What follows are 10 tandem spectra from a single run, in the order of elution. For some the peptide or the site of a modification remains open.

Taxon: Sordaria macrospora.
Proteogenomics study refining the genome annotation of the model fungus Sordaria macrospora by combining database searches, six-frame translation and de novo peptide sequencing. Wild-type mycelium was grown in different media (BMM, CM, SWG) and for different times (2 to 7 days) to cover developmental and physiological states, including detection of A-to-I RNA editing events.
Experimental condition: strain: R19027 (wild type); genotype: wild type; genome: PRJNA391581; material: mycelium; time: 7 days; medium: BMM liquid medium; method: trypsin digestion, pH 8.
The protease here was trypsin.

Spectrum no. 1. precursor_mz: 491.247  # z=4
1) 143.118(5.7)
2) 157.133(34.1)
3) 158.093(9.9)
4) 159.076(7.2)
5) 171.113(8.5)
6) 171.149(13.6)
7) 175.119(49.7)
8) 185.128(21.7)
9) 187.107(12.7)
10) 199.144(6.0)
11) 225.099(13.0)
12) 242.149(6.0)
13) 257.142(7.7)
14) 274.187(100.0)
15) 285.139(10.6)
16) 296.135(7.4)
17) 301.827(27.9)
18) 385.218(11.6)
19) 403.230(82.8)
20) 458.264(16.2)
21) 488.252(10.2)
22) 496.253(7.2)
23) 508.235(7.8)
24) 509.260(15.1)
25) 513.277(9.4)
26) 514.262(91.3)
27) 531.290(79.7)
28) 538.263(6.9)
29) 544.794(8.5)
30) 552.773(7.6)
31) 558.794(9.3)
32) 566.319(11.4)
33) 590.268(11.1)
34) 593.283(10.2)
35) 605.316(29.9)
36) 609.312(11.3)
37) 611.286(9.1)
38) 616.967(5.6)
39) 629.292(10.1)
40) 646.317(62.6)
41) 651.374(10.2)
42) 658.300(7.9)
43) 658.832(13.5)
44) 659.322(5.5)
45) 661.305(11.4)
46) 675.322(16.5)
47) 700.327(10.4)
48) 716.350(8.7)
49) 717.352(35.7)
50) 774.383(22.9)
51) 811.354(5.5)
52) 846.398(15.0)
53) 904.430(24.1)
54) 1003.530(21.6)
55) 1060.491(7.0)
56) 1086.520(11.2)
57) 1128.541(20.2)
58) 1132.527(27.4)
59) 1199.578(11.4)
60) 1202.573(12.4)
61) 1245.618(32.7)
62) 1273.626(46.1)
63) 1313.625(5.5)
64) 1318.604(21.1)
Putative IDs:
#1 LASHEHVKDVEADQEVR - firm
Molecular formula: C82H132N26O30
Bond coverage: 14 of 16
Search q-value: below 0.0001
Taxon: Sordaria macrospora
Peak assignments: a2 157.133; y1-NH3 158.093; AS internal 159.076; y1 175.119; b2 185.128; SH internal 225.099; y4-H2O^2+ 257.142; y2 274.187; ASH internal 296.135; y3-H2O 385.218; y3 403.230; b9^2+ 509.260; y4-H2O 513.277; y4-NH3 514.262; y4 531.290; b5 538.263; b10^2+ 558.794; y15^3+ 593.283; y16^3+ 616.967; y5-NH3 629.292; y5 646.317; b12^2+ 658.832; b6 675.322; y6-NH3 700.327; b13^2+ 716.350; y6 717.352; b7 774.383; y7 846.398; y9 1060.491; b11 1245.618

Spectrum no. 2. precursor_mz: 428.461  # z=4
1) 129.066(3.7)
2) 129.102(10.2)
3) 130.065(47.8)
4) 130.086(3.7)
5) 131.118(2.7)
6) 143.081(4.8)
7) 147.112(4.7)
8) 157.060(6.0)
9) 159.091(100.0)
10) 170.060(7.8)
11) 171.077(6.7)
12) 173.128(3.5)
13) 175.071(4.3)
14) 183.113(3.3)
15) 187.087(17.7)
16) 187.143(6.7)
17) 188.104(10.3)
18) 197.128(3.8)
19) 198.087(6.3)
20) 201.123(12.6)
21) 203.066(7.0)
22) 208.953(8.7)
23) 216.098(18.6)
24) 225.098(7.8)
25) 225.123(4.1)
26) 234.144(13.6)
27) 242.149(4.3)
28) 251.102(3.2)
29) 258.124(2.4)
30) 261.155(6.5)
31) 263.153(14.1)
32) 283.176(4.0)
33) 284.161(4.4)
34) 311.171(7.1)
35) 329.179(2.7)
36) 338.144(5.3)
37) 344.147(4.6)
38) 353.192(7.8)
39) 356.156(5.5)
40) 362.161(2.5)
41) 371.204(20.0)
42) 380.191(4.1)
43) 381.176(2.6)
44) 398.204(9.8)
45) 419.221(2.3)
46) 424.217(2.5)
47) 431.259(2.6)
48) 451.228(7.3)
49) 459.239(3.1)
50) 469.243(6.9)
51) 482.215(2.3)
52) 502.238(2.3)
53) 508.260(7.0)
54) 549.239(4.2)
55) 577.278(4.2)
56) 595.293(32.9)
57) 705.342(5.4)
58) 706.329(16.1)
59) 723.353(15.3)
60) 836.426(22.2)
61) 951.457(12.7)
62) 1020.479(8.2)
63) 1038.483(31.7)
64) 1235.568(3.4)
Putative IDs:
#1 NTLSAWSDLQSHHSK - firm
Molecular formula: C73H111N23O25
Bond coverage: 11 of 14
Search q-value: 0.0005
Taxon: Sordaria macrospora
Peak assignments: y1-H2O 129.102; y1-NH3 130.086; y1 147.112; immonium W 159.091; LS-CO internal 173.128; SD-CO internal 175.071; LS-H2O internal 183.113; a2 188.104; b2-H2O 198.087; LS internal 201.123; SD internal 203.066; b2 216.098; SH internal 225.098; y2 234.144; LQ internal 242.149; AW internal 258.124; b3-H2O 311.171; b3 329.179; y3-H2O 353.192; y3 371.204; b4-H2O 398.204; b5-H2O 469.243; y4 508.260; y5-H2O 577.278; y5 595.293; y6-H2O 705.342; y6-NH3 706.329; y6 723.353; y7 836.426; y8 951.457; y9-H2O 1020.479; y9 1038.483

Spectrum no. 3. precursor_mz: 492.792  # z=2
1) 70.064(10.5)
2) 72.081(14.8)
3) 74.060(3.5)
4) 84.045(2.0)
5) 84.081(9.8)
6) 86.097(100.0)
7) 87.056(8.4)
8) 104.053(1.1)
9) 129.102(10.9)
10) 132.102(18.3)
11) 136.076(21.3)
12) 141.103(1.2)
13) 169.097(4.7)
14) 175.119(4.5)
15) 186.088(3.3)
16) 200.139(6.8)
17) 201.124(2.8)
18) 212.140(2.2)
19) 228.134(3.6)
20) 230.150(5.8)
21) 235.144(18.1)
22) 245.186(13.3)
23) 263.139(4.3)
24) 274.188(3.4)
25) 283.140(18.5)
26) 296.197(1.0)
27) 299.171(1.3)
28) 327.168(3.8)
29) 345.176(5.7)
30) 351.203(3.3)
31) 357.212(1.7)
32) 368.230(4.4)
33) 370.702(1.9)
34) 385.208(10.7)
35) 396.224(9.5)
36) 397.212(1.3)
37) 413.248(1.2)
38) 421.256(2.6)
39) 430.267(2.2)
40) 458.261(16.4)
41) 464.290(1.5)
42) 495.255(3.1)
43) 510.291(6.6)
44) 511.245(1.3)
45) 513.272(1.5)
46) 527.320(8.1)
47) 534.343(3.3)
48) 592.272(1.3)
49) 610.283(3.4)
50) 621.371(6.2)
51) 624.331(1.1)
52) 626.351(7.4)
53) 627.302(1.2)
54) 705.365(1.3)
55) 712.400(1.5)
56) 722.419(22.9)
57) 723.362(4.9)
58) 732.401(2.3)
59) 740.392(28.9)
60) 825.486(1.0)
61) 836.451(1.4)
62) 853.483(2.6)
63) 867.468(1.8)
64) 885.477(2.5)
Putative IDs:
#1 TKDLPANLL - firm
Molecular formula: C44H77N11O14
Bond coverage: 7 of 8
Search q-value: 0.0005
Taxon: Sordaria macrospora
Peak assignments: immonium P 70.064; a1 74.060; immonium K-NH3 84.081; immonium L/I 86.097; immonium N 87.056; y1 132.102; PA-CO internal 141.103; PA internal 169.097; AN internal 186.088; NL-CO internal 200.139; b2-H2O 212.140; NL internal 228.134; b2 230.150; y2 245.186; PAN internal 283.140; ANL internal 299.171; b3-H2O 327.168; b3 345.176; KDL internal 357.212; b7^2+ 370.702; LPAN internal 396.224; y4 430.267; b4 458.261; y5-NH3 510.291; y5 527.320; b6 626.351; a7 712.400; b7-NH3 723.362; b7 740.392; a8 825.486; b8-NH3 836.451; b8 853.483

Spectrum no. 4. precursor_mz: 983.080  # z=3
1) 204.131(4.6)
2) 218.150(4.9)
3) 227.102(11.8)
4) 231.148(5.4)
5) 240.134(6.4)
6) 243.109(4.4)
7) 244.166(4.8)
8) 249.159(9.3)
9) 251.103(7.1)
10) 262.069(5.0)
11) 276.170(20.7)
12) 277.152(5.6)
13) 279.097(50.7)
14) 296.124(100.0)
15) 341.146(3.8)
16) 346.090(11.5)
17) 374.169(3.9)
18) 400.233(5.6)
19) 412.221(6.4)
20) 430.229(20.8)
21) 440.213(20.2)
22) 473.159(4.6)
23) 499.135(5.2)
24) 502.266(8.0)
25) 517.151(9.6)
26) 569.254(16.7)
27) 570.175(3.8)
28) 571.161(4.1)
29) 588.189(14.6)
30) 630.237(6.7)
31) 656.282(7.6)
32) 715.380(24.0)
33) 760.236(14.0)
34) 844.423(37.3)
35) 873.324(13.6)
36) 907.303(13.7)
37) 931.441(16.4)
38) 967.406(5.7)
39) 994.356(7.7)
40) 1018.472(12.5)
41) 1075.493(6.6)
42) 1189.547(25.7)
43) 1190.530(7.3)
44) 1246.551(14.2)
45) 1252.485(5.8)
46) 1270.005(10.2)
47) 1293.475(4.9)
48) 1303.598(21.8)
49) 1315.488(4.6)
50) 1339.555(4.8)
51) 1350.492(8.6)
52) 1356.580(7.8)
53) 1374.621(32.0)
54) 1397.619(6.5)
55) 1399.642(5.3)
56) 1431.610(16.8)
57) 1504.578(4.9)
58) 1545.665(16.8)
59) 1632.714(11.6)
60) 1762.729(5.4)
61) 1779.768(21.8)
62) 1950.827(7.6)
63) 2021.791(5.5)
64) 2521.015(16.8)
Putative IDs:
#1 KFPEGGVESSGNGGAGNSFGDAGNDDDLYN - firm
Molecular formula: C122H175N35O51
Bond coverage: 16 of 29
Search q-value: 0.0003
Taxon: Sordaria macrospora
Peak assignments: PE internal 227.102; AGN internal 243.109; LY-CO internal 249.159; b2 276.170; LY internal 277.152; y2-NH3 279.097; y2 296.124; PEGG internal 341.146; FPE internal 374.169; PEGGV internal 440.213; b4 502.266; PEGGVE internal 569.254; b7 715.380; b8 844.423; b9 931.441; b21-H2O^2+ 967.406; b10 1018.472; b11 1075.493; b12 1189.547; b13 1246.551; b27^2+ 1270.005; b14 1303.598; y12 1315.488; b15 1374.621; b17 1545.665; b18 1632.714; b19-NH3 1762.729; b19 1779.768; b27-H2O 2521.015

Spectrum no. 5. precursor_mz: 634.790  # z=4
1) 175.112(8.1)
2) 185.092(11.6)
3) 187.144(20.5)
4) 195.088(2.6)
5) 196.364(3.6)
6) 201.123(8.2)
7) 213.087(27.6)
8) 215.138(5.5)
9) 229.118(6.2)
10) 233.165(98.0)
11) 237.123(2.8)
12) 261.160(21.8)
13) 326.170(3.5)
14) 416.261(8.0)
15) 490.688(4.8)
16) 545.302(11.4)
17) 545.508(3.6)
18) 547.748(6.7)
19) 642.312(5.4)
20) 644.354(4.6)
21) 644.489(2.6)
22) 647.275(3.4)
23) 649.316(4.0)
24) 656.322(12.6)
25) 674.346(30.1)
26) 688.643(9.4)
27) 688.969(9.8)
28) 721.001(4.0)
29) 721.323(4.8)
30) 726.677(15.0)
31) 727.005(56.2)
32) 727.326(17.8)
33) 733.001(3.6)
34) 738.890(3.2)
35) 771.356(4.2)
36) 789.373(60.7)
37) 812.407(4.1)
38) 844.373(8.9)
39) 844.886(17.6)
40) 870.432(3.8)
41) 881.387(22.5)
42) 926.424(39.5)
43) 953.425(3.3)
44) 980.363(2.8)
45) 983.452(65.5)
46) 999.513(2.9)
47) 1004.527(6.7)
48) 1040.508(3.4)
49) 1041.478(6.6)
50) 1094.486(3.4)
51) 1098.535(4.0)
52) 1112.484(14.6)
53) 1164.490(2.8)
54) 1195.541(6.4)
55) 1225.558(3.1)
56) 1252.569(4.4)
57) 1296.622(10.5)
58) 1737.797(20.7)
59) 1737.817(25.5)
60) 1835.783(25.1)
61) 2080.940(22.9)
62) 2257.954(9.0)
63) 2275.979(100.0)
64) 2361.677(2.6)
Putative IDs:
#1 LFPDIDTRS[Phospho]DALEGHDEEQIR - tentative
#2 LFPDIDT[Phospho]RSDALEGHDEEQIR - speculative
Taxon: Sordaria macrospora
Peak assignments under the best match: PD-CO internal 185.092; GH internal 195.088; DI-CO internal 201.123; PD internal 213.087; DI internal 229.118; a2 233.165; b2 261.160; PDI internal 326.170; y3 416.261; y4 545.302; y9-H2O^2+ 547.748; b11-H2O^2+ 647.275; y5 674.346; y17^3+ 688.643; y6-H2O 771.356; y6 789.373; y7 926.424; y8 983.452; y9-H2O 1094.486; y9 1112.484; y10 1225.558; y11 1296.622; y15-H3PO4 1737.817; y15 1835.783; y18-H3PO4 2080.940; y19-H2O 2257.954; y19 2275.979

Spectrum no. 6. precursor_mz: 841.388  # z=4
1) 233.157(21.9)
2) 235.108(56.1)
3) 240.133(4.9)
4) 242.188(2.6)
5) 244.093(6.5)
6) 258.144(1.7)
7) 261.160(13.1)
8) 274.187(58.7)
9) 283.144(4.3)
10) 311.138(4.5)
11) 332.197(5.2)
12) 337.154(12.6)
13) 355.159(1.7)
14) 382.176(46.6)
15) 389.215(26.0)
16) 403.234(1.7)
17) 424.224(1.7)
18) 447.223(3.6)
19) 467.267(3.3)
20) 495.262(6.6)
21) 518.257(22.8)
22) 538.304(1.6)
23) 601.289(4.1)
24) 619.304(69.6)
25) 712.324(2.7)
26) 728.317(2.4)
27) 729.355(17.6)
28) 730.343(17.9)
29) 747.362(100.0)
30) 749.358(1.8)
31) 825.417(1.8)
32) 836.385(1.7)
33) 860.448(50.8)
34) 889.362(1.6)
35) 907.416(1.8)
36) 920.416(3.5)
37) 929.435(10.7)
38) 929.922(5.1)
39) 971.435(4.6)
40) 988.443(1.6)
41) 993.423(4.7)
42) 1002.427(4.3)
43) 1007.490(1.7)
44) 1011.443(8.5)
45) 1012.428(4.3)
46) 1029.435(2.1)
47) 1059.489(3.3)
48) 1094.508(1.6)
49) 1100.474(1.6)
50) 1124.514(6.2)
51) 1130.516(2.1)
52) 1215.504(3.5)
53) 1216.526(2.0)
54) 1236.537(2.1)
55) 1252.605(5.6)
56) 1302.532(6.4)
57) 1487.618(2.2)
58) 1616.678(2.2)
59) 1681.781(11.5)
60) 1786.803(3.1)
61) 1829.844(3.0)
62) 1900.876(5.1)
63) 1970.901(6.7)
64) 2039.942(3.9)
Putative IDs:
#1 AYFLADGAGNELKDEDSANEKLC[Trioxidation]LQTEDVR - tentative
Peak assignments: b2 235.108; EK-H2O internal 240.133; LK internal 242.188; NE internal 244.093; EK internal 258.144; FL internal 261.160; y2 274.187; YF-CO internal 283.144; YF internal 311.138; FLA internal 332.197; b3 382.176; y3 389.215; YFL internal 424.224; FLAD internal 447.223; a4 467.267; b4 495.262; y4 518.257; y5-H2O 601.289; y5 619.304; y6-H2O 729.355; y6-NH3 730.343; y6 747.362; y7 860.448; y8-H2O 993.423; y8 1011.443; precursor^2+ 1681.781

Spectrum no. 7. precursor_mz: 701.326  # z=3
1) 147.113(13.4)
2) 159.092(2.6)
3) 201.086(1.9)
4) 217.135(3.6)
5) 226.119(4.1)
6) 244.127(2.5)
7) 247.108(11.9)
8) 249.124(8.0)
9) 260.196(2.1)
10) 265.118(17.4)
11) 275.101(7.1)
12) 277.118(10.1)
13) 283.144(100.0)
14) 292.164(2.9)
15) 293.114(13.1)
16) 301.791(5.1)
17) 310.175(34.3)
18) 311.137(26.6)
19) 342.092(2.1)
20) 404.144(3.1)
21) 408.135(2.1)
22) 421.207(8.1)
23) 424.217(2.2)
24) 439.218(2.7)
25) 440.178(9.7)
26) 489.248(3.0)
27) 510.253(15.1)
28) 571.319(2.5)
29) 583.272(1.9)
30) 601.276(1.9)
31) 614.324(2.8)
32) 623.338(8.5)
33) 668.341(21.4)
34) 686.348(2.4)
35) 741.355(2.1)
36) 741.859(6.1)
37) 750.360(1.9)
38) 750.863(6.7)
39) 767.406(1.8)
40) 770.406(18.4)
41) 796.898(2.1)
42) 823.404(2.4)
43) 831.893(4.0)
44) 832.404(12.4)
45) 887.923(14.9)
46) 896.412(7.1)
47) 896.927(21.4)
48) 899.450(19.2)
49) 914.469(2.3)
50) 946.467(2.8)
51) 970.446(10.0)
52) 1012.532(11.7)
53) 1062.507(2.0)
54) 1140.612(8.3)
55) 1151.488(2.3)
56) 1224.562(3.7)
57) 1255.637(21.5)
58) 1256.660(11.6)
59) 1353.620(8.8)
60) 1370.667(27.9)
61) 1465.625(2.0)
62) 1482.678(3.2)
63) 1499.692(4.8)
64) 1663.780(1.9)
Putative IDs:
#1 YFEYEN[Deamidated]DKLEFLAEYK - good
Molecular formula: C100H136N18O32
Bond coverage: 14 of 15
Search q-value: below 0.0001
Taxon: Sordaria macrospora
Peak assignments: y1 147.113; AE internal 201.086; DK internal 244.127; FE-CO internal 249.124; EY-CO internal 265.118; EY-H2O internal 275.101; FE internal 277.118; a2 283.144; y2-H2O 292.164; EY internal 293.114; y2 310.175; b2 311.137; YEN[Deamidated] internal 408.135; y3-H2O 421.207; y3 439.218; b3 440.178; y4 510.253; y5 623.338; y12-H2O^2+ 741.355; y12-NH3^2+ 741.859; y12^2+ 750.360; y6 770.406; y13^2+ 831.893; y14^2+ 896.412; y7 899.450; y8 1012.532; y9 1140.612; y10 1255.637; y11 1370.667; y12-NH3 1482.678; y12 1499.692

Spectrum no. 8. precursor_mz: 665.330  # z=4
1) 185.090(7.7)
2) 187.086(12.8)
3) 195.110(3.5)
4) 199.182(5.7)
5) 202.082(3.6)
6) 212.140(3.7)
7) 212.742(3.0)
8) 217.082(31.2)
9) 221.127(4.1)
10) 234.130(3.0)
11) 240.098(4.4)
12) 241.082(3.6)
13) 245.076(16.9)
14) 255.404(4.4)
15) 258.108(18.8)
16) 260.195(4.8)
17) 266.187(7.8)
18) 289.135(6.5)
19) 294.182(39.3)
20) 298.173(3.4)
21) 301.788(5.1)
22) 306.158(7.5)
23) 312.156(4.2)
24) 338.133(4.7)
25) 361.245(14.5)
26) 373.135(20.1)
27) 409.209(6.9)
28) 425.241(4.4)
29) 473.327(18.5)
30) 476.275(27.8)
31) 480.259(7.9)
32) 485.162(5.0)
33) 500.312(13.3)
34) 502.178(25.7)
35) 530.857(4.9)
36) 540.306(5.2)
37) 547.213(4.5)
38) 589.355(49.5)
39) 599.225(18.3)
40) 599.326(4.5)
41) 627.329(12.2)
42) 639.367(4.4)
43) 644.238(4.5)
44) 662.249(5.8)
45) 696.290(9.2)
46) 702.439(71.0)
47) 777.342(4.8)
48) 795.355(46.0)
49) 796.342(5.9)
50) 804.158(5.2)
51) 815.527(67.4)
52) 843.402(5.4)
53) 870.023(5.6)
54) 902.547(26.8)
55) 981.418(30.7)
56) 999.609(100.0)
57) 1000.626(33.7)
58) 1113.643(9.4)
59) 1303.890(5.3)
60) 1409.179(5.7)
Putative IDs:
#1 DEQEPPVWFTDNSNPSLILDTIK - firm
Molecular formula: C119H180N28O41
Bond coverage: 16 of 22
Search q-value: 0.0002
Taxon: Sordaria macrospora
Peak assignments: PS internal 185.090; NS internal 202.082; a2 217.082; EQ-H2O internal 240.098; b2 245.076; EQ internal 258.108; y2 260.195; PPV internal 294.182; y3 361.245; b3 373.135; y4 476.275; PPVW internal 480.259; y9^2+ 500.312; b4 502.178; y5 589.355; b5 599.225; PPVWF internal 627.329; PSLILD internal 639.367; b6 696.290; y6 702.439; b7-H2O 777.342; b7 795.355; y7 815.527; y8 902.547; b8 981.418; y9 999.609; y10 1113.643

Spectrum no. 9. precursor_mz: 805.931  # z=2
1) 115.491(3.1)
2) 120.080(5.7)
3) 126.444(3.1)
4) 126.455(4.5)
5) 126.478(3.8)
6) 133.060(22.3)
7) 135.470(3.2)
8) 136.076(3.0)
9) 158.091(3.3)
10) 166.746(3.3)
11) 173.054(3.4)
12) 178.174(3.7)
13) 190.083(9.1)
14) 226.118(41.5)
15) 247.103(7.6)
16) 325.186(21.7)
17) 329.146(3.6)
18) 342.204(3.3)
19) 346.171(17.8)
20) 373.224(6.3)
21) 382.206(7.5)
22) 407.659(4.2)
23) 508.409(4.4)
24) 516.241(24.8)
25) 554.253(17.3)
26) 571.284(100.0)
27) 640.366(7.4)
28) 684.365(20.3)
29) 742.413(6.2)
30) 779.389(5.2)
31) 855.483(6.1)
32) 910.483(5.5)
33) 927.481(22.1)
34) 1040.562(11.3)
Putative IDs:
#1 NAPFGVDLLLPQVGGN - good
Molecular formula: C73H115N19O22
Bond coverage: 6 of 15
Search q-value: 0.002
Taxon: Sordaria macrospora
Peak assignments: immonium F 120.080; y1 133.060; a2 158.091; y2-NH3 173.054; y2 190.083; PQ internal 226.118; y3 247.103; PQV internal 325.186; y4-NH3 329.146; DLL internal 342.204; y4 346.171; PQVG internal 382.206; PFGVD internal 516.241; y6-NH3 554.253; y6 571.284; y7 684.365; b9 927.481; b10 1040.562

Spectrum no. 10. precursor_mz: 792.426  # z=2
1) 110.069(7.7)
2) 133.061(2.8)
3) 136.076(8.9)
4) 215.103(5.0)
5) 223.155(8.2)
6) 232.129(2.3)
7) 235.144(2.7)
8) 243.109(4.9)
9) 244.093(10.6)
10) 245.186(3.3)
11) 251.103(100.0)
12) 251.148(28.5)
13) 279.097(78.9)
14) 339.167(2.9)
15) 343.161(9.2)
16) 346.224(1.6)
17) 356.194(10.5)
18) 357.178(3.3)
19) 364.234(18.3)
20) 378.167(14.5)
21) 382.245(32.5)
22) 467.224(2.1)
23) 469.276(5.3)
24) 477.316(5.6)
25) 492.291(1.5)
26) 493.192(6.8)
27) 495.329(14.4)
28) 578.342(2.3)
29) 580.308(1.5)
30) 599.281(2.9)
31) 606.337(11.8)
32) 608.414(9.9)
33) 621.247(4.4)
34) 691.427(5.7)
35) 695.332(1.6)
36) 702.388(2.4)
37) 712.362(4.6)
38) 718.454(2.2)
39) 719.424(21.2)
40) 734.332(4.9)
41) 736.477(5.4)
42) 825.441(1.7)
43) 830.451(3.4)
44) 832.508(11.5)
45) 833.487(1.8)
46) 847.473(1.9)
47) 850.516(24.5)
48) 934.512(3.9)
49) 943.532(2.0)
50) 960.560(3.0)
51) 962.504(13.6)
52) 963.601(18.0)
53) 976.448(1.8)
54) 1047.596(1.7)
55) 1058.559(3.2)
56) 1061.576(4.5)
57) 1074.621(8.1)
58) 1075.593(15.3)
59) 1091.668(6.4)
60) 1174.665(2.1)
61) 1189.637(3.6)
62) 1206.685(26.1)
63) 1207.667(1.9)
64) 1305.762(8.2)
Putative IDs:
#1 DYVDQLNQILHIL - firm
Molecular formula: C72H114N18O22
Bond coverage: 10 of 12
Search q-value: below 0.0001
Taxon: Sordaria macrospora
Peak assignments: immonium H 110.069; immonium Y 136.076; VD internal 215.103; LH-CO internal 223.155; NQ internal 243.109; DQ internal 244.093; y2 245.186; a2 251.103; LH internal 251.148; b2 279.097; VDQ internal 343.161; QLN internal 356.194; DQL internal 357.178; y3-H2O 364.234; b3 378.167; y3 382.245; LNQI internal 469.276; y4-H2O 477.316; QILH internal 492.291; b4 493.192; y4 495.329; y5 608.414; b5 621.247; b6 734.332; y6 736.477; y7-NH3 833.487; y7 850.516; y8 963.601; b8 976.448; y9-NH3 1074.621; y9 1091.668; y10 1206.685; y11 1305.762